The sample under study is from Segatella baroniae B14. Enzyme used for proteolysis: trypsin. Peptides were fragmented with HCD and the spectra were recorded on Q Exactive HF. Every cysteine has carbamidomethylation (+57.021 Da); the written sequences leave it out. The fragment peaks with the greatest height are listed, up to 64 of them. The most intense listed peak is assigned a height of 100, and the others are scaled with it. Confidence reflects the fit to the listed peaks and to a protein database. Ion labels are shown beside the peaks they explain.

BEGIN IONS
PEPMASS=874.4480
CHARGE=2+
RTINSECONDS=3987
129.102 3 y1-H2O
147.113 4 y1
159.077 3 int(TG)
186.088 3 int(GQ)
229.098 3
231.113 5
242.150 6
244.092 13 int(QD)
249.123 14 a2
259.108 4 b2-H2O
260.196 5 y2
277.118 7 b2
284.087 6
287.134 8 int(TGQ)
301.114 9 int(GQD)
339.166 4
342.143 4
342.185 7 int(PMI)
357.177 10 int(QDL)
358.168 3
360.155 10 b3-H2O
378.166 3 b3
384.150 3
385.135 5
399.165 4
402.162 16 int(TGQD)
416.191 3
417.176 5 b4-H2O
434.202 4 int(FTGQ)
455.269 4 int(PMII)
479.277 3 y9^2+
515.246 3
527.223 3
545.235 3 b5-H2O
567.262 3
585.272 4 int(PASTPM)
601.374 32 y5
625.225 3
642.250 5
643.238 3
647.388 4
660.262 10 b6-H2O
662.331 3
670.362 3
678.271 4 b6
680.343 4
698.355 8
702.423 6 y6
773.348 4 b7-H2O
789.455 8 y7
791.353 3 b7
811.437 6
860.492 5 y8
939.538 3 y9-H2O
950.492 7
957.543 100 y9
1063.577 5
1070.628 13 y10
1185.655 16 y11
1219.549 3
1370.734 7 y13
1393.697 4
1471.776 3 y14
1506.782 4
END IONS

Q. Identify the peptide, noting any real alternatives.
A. {"EFTGQDLPASTPMIIK": 0.99}

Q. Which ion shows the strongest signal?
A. The m/z 957.543 peak is y9, meaning the last 9 residues (PASTPMIIK), charge 1+.

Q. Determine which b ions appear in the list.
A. b2, b3, b6 and b7.